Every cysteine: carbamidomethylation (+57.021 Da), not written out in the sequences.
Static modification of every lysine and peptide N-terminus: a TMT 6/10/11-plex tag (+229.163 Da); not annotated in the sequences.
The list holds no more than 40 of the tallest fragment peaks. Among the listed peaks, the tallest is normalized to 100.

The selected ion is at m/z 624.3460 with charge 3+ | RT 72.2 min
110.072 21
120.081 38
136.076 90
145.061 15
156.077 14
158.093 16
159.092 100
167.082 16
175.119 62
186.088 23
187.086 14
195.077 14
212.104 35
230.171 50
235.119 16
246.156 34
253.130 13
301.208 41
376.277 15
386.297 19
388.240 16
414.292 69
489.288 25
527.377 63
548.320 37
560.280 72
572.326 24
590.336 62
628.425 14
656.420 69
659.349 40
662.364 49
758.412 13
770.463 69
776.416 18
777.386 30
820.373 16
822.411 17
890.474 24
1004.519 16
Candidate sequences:
1. AILENPNIDNPYLR: high
PTMs: only the fixed ones
Molecular formula: C81[13C]4H136N21[15N]O25
Monoisotopic mass: 1870.0152 Da
Mass error: +0.5 ppm
Matched intensity: 54%
Bonds covered: 11 of 13
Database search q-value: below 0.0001
From protein: Transcription initiation factor TFIID subunit 8 (Taf8, Q9VWY6)
Protein positions: 273-286
Neutral mass: 1870.016 Da
Order not fixed by the main ion series: P11-L13
Fragment annotation:
immonium Y	136.08
b5	770.46
b4	656.42
b2	414.29
b3	527.38
y1	175.12
cleaved tag	230.17
y5	662.36
b1	301.21
y4	548.32
int(NP)	212.10
y6	777.39
y7	890.47
a2	386.30
y8	1004.52
y1-NH3	158.09
a4	628.43

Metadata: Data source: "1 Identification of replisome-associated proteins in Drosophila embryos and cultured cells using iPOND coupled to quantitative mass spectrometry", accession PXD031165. Material from Drosophila melanogaster was analysed. Recorded for this sample: extract: iPOND streptavidin pull-down of EdU-labelled nascent chromatin; multiplexed conditions: EdU pulse and thymidine chase replicates. Proteins were proteolysed with trypsin. Acquired with HCD fragmentation.